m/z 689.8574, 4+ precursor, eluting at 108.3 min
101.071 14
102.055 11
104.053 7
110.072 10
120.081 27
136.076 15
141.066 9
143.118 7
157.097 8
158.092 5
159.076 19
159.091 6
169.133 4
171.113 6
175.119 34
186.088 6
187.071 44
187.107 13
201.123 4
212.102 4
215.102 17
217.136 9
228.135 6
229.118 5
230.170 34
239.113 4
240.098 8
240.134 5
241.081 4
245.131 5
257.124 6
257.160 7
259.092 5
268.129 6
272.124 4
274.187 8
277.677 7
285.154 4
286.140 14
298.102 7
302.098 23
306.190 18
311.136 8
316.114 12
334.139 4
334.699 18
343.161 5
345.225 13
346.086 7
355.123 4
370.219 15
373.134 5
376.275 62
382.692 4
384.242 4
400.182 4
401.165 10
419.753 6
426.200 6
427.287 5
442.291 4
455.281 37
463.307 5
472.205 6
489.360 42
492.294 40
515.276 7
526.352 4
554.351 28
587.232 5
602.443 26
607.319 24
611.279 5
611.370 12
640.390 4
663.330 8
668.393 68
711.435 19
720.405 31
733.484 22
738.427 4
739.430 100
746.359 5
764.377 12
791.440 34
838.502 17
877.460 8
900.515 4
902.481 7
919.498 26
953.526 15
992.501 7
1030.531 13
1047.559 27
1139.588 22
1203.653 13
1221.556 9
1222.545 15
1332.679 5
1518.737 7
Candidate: [TMT6plex]-PGAVGGAVDADVGEEGVQQALDFAVR - 99%
Mods: a TMT 6/10/11-plex tag on the N-terminus
Formula: C116[13C]4H191N32[15N]O41
Explained intensity: 68%
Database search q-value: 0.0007
Annotation: 739.430 b(7), 668.393 b(6), 187.071 internal-DA, 492.294 y(4), 455.281 b(3), 175.119 y(1), 230.170 tag ion, 791.440 y(7), 720.405 y(6), 554.351 b(4), 120.081 Imm-F, 1047.559 y(9), 919.498 y(8), 607.319 y(5), 302.098 internal-DAD, 1139.588 b(11), 711.435 a(7), 159.076 internal-DA-CO, 215.102 internal-VD, 838.502 b(8), 953.526 b(9), 286.140 internal-AVD, 101.071 Imm-Q, 1030.531 y(9)-NH3, 345.225 y(3), 187.107 internal-VD-CO, 1203.653 y(11), 316.114 internal-GEE, 611.370 b(5), 102.055 Imm-E, 401.165 internal-VDAD, 157.097 internal-VG, 274.187 y(2), 143.118 internal-AV-CO, 257.160 y(2)-NH3, 902.481 y(8)-NH3, 515.276 y(9)-H2O++, 298.102 internal-GEE-H2O, 228.135 internal-VQ, 186.088 internal-GGA, 171.113 internal-AV, 257.124 internal-QQ, 427.287 a(3), 158.092 y(1)-NH3, 373.134 internal-GEEG, 343.161 internal-GAVD, 1332.679 y(12), 229.118 internal-LD, 259.092 internal-EE, 201.123 internal-LD-CO, 334.139 internal-DFA, 285.154 internal-GVQ, 241.081 internal-EE-H2O, 272.124 internal-DVG, 526.352 a(4), 384.242 b(2)

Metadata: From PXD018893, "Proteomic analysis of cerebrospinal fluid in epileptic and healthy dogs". Source organism: Canis lupus familiaris. Conditions of this sample: material: cerebrospinal fluid. Protease for the digest: trypsin. Spectra from Q Exactive Plus.